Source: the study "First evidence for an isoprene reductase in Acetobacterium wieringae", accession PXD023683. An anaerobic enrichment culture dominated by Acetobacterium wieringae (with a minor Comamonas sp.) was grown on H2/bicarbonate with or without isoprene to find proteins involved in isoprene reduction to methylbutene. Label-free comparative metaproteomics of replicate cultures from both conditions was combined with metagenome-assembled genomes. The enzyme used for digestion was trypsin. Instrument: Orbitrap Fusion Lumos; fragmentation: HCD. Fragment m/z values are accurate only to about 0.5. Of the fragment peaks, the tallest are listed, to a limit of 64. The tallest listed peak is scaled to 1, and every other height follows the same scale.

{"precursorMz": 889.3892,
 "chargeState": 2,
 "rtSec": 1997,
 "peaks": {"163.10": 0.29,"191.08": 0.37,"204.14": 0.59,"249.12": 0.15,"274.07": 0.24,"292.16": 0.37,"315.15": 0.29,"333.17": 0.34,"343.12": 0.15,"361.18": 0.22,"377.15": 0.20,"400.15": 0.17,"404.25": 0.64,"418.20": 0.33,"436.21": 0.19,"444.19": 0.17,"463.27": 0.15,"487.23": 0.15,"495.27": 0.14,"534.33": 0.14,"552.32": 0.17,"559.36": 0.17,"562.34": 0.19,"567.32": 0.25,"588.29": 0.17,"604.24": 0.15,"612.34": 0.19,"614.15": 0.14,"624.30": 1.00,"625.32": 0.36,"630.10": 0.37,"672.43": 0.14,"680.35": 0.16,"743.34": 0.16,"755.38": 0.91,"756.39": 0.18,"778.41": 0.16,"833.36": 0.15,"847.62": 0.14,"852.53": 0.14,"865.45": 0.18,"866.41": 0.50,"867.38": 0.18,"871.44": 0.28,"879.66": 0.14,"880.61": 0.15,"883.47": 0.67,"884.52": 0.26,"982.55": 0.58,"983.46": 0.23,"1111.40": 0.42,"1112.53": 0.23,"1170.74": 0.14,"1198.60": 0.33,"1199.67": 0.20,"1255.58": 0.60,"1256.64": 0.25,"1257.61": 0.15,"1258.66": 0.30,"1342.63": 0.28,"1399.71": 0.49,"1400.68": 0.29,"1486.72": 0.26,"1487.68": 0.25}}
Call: [Carbamyl]-FTSGSGSEVQMGYAEGK [0.80]; else anything else [0.20]
Neutral mass: 1776.764 Da
Annotation: a1+ 163.10; b1+ 191.08; y2+ 204.14; b2-H2O+ 274.07; b2+ 292.16; y3-H2O+ 315.15; y3+ 333.17; b3-H2O+ 361.18; y4+ 404.25; b4-H2O+ 418.20; b4+ 436.21; a5+ 495.27; a6+ 552.32; b6-H2O+ 562.34; y5+ 567.32; y6+ 624.30; y6+ isotope 625.32; y7+ 755.38; y7+ isotope 756.39; b8-H2O+ 778.41; y8-H2O+ 865.45; y8-NH3+ 866.41; y8-NH3+ isotope 867.38; parent-H2O++ 880.61; y8+ 883.47; y8+ isotope 884.52; y9+ 982.55; y9+ isotope 983.46; y10+ 1111.40; y10+ isotope 1112.53; y11+ 1198.60; y11+ isotope 1199.67; y12+ 1255.58; y12+ isotope 1256.64; y13+ 1342.63; y14+ 1399.71; y14+ isotope 1400.68; y15+ 1486.72; y15+ isotope 1487.68